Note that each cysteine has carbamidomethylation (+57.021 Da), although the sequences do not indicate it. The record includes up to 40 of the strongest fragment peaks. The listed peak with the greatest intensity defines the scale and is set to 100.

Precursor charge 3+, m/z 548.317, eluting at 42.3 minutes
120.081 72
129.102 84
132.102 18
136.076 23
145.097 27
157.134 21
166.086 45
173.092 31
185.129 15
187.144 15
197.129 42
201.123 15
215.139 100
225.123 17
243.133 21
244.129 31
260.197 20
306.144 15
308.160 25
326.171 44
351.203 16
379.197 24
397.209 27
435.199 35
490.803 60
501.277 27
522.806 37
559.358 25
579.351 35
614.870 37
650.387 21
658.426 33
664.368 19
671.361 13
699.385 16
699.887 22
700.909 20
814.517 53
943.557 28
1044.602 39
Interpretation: ELTAALTEGVVNGKKL
ID confidence: very strong, 99%
Modifications: none; Calculated mass: 1641.9301 Da; From protein: GTPase Era, mitochondrial (ERAL1, O75616); Position in protein: 249-264
Peak labels:
y1	132.102
int TA-28	145.097
int AL-28	157.134
int TA	173.092
int AL	185.129
a2	215.139
b2-18	225.123
b2	243.133
int TAA	244.129
y2	260.197
b3-18	326.171
b4-18	397.209
y10^2+	522.806
y5	559.358
y11^2+	579.351
y12^2+	614.870
y13^2+	650.387
y6	658.426
y14^2+	700.909
y8	814.517
y9	943.557
y10	1044.602

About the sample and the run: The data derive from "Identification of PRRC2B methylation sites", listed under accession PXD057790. Sample species: Homo sapiens. The enzyme used for digestion was chymotrypsin. The mass spectrometer used was Q Exactive, with HCD as the fragmentation method.